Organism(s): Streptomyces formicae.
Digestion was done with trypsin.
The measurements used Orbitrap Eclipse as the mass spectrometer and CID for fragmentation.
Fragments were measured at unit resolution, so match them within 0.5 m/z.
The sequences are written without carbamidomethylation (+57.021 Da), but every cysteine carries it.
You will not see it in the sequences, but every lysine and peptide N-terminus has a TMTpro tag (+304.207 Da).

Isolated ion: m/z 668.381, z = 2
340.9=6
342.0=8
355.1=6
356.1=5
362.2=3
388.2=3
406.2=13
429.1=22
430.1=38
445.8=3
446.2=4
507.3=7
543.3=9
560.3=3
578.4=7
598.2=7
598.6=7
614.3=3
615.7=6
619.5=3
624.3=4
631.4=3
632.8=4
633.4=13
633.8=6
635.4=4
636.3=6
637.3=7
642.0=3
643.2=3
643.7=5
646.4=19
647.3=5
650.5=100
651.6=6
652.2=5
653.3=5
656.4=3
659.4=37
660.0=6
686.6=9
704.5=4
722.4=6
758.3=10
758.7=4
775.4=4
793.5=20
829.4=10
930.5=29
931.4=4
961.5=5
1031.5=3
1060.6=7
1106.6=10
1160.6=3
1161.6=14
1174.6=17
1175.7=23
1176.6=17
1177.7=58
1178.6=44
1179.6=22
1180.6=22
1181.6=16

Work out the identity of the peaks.
446.2 -> y4 | 543.3 -> y5 | 614.3 -> y6 | 758.3 -> y8 | 829.4 -> y9 | 930.5 -> y10 | 406.2 -> b1 | 507.3 -> b2 | 578.4 -> b3 | 635.4 -> b4 | 722.4 -> b5 | 793.5 -> b6 | 961.5 -> b8 | 1060.6 -> b9 | 1161.6 -> b10 | 560.3 -> b3-H2O | 704.5 -> b5-H2O | 775.4 -> b6-H2O | 659.4 -> parent-H2O++ | 931.4 -> y10 isotope

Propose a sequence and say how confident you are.
TTAGSAPAVTR
Estimated confidence: 99%

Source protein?
Trehalose-6-phosphate phosphatase (KY5_7210, A0A291QKY6), residues 226 to 236.

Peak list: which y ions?
y4, y5, y6, y8, y9 and y10.